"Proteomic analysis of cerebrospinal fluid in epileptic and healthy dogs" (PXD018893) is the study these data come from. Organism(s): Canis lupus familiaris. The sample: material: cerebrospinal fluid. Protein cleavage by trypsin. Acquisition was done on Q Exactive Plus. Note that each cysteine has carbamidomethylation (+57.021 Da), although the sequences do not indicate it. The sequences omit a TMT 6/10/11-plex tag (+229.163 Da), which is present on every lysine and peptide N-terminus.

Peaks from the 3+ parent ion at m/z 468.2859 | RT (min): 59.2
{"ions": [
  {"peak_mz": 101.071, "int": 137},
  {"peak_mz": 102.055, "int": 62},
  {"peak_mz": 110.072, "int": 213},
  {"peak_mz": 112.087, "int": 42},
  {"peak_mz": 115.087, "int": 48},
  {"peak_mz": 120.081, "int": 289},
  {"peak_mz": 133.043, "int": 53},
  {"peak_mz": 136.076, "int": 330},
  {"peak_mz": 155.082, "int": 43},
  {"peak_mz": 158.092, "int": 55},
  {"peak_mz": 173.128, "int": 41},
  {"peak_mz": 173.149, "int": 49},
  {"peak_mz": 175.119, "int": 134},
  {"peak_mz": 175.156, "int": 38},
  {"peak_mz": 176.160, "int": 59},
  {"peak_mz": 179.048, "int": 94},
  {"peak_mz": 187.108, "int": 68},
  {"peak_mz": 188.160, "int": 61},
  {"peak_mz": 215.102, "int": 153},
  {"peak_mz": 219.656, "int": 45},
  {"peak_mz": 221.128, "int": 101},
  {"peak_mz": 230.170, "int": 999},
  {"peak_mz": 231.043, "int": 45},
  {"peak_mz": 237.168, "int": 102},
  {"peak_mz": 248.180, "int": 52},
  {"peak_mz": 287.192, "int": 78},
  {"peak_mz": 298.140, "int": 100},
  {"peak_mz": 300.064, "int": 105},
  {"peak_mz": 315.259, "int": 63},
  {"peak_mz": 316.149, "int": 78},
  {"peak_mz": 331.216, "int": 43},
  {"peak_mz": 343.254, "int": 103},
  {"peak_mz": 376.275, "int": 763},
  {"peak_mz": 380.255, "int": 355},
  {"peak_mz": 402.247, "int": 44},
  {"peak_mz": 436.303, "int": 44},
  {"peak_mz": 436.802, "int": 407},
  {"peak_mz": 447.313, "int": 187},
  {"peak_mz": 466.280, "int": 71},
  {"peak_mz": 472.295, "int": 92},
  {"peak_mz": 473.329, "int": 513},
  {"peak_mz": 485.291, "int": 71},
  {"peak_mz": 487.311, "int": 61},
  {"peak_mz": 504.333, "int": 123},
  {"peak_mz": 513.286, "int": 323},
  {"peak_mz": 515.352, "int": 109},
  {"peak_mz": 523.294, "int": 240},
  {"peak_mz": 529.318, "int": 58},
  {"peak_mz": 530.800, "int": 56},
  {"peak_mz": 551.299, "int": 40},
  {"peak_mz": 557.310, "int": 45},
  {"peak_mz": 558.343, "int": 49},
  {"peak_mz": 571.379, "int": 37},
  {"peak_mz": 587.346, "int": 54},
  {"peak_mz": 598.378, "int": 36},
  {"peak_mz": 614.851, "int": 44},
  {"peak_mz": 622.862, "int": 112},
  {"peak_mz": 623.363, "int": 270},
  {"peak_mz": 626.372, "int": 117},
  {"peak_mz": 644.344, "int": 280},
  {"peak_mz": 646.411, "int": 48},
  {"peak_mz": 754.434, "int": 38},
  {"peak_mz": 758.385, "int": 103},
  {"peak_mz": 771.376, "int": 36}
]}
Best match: LEGDNLRK
Posterior probability: 99%
Alternatives: -
Chemical formula: C55[13C]8H109N15[15N]2O18
Monoisotopic mass: 1401.8346 Da
Error: +0.9 ppm
Bond coverage: 6 of 7
Observed mass: 1401.836 Da
Assigned peaks:
230.17,whole tag
376.28,y1
380.26,y4++
644.34,b4
515.35,y2-NH3
343.25,b1
758.39,b5
472.30,b2
466.28,y6++
315.26,a1
102.06,imm. E
529.32,b3
530.80,y7++
112.09,imm. R-NH3
Probably co-isolated: GPELQAQAK/3 at m/z 467.28, with y2 447.31, b3 513.29, b4 626.37, y4 646.41, b5 754.43